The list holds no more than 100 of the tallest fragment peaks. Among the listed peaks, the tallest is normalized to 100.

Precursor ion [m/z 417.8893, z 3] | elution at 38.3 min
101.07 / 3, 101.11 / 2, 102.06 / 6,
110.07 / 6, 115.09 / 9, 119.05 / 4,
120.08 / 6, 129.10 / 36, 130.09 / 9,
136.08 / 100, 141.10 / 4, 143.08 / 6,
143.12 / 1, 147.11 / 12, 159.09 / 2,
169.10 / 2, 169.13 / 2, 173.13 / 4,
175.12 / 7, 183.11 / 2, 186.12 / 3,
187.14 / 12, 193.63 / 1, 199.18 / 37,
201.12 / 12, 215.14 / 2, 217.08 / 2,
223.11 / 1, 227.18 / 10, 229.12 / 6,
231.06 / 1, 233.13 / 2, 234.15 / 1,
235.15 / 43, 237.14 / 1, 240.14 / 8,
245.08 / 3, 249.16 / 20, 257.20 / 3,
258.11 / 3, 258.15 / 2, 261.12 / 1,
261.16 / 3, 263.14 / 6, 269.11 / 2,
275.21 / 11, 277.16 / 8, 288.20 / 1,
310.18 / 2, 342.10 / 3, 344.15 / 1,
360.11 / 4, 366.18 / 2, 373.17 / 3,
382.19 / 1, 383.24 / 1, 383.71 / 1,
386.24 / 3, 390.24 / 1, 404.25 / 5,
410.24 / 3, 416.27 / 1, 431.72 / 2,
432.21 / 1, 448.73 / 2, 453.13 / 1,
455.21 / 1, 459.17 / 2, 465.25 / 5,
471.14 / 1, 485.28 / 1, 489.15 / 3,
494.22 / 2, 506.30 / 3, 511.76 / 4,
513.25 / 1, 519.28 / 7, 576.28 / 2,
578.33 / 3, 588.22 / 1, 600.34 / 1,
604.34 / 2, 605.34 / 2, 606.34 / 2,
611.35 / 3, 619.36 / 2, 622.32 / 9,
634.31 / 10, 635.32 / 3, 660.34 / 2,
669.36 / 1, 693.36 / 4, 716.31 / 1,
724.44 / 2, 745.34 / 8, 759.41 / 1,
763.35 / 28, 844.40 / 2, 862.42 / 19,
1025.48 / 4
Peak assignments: 147.11: y1, 275.21: y2, 404.25: y3, 519.28: y4, 634.31: y5, 763.35: y6, 862.42: y7, 431.72: y7++, 1025.48: y8, 513.25: y8++, 227.18: b2, 390.24: b3, 129.10: y1-H2O, 130.09: y1-NH3, 257.20: y2-H2O, 386.24: y3-H2O, 193.63: y3-H2O++, 745.34: y6-H2O, 373.17: y6-H2O++, 844.40: y7-H2O, 600.34: b5-H2O, 199.18: a2, 201.12: internal VE-CO, 217.08: internal ED-CO, 229.12: internal VE, 231.06: internal DD, 235.15: internal YV-CO, 240.14: internal EK-H2O, 245.08: internal ED, 249.16: internal LY-CO, 258.15: internal EK, 263.14: internal YV, 277.16: internal LY, 342.10: internal EDD-H2O, 344.15: internal VED, 360.11: internal EDD, 459.17: internal VEDD, 489.15: internal EDDE, 101.11: immonium K, 102.06: immonium E, 136.08: immonium Y
Potential peptides: {"ILYVEDDEKK": 0.99}
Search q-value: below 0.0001
Protein's organism: Candida albicans
Measured neutral mass: 1250.646 Da

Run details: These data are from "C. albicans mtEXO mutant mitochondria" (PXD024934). The sample was obtained from Candida albicans. Sample details: material: isolated mitochondria; extract: FASP trypsin digest. Digestion was done with trypsin. MS/MS on LTQ Orbitrap Elite, fragmentation by HCD.